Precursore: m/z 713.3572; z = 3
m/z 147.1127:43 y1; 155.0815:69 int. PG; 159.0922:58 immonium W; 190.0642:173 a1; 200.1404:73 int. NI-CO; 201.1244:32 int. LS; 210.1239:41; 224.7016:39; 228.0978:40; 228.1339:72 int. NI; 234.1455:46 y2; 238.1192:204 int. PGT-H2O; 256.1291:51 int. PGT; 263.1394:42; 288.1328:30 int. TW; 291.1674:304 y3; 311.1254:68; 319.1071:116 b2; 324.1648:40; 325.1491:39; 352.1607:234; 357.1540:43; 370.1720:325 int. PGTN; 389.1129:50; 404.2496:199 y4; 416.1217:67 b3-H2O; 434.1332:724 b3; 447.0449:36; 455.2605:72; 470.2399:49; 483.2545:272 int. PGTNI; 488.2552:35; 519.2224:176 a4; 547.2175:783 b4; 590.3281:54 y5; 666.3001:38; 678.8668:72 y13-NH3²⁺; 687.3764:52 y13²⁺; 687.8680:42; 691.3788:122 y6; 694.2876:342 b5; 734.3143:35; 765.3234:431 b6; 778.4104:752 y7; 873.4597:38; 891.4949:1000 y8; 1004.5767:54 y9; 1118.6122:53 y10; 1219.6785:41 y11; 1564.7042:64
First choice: (cam)-C(cam)TDIFAPGTNILSTWIGSK
P(correct): 75%
Observed mass: 2137.050 Da

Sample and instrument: The sample is from Verticillium dahliae JR2. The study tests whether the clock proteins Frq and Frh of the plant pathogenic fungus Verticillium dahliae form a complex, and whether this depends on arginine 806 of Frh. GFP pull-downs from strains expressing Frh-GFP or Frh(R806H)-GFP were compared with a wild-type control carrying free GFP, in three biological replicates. Conditions of this sample: strain: JR2; material: mycelium; medium: simulated xylem medium; time: 2 days; extract: GFP pull-down eluate. The proteins underwent trypsin digestion. Instrument | Q Exactive HF. Note that fragments of known charge are reported as if singly charged.